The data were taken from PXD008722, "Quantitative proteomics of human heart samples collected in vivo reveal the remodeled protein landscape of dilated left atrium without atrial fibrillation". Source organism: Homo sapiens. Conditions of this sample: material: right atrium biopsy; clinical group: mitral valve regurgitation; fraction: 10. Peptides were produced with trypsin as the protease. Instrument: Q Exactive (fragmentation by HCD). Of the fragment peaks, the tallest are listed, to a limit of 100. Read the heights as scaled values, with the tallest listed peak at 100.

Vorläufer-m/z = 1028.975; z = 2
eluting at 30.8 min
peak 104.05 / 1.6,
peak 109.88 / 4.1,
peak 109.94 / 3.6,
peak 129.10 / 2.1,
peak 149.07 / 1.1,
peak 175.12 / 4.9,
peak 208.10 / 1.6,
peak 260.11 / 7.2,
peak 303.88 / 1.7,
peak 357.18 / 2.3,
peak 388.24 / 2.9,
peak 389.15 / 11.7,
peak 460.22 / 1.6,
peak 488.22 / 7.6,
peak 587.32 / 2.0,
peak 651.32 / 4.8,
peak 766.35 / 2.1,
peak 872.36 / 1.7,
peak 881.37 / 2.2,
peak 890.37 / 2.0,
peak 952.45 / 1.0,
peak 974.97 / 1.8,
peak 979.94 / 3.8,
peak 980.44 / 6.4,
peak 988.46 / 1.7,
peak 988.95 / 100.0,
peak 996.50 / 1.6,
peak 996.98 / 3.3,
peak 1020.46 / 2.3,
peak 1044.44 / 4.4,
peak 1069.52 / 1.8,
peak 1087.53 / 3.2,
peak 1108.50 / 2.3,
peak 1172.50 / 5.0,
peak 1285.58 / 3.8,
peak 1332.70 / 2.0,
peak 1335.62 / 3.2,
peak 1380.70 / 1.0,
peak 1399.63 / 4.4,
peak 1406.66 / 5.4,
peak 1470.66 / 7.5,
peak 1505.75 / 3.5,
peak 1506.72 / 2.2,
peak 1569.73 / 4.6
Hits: {"MQEVVANLQYDDGSGM[+15.9949]KR": "99%"}
Modified residues: oxidation on M16; Monoisotopic mass: 2055.9354 Da; Intensity explained: 41%; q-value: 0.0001; Protein's organism: Homo sapiens; Precursor neutral mass: 2055.935 Da; Order not shown by the fragments: M1-Q2, G13-K17
Matched peaks: Imm-M at 104.05; y1 at 175.12; b2 at 260.11; internal QEV at 357.18; b3 at 389.15; a4 at 460.22; b4 at 488.22; y6-CH4SO at 587.32; y6 at 651.32; y7 at 766.35; y8 at 881.37; y9-CH4SO at 980.44; p-CH4SO^2 at 996.98; p-NH3^2 at 1020.46; y9 at 1044.44; y10-CH4SO at 1108.50; y10 at 1172.50; y11 at 1285.58; y12-CH4SO at 1335.62; y12 at 1399.63; y13-CH4SO at 1406.66; y13 at 1470.66; y14 at 1569.73